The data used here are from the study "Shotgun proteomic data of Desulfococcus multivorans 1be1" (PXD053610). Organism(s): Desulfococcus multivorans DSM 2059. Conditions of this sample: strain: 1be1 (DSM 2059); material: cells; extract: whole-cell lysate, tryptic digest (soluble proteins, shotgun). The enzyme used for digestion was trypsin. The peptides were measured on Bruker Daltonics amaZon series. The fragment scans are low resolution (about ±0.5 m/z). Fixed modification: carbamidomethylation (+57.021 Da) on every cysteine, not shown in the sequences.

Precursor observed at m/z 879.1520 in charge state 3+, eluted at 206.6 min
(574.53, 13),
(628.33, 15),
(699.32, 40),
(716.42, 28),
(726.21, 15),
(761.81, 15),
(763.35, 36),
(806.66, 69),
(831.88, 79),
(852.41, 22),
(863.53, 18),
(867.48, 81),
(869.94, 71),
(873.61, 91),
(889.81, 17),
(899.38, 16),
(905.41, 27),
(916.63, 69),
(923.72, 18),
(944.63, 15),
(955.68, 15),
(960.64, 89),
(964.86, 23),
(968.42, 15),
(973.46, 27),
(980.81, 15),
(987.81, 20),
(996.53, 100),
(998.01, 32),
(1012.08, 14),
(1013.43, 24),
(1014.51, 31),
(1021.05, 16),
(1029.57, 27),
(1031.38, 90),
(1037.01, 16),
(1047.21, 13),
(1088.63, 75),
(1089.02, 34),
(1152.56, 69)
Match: FALQNAASVAGLMLTTEAMITEKPK (90%)
PTMs: none; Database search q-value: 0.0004; Protein: Chaperonin GroEL (groEL, S7TTN3); Protein positions: 501-525; Protein's organism: Desulfococcus multivorans; Order not shown by the fragments: F1-A2, S8-V9, G11-K25
Fragment assignments: 574.53 (y10(2+) or b5), 628.33 (b6-17), 716.42 (b7), 726.21 (y21(3+)), 806.66 (y23(3+)), 831.88 (y15(2+)), 867.48 (y16(2+)), 960.64 (y18(2+)), 973.46 (b10), 996.53 (y19(2+)), 1013.43 (b11-17), 1029.57 (y9-17), 1031.38 (y20(2+)), 1088.63 (y21(2+)), 1152.56 (y22(2+))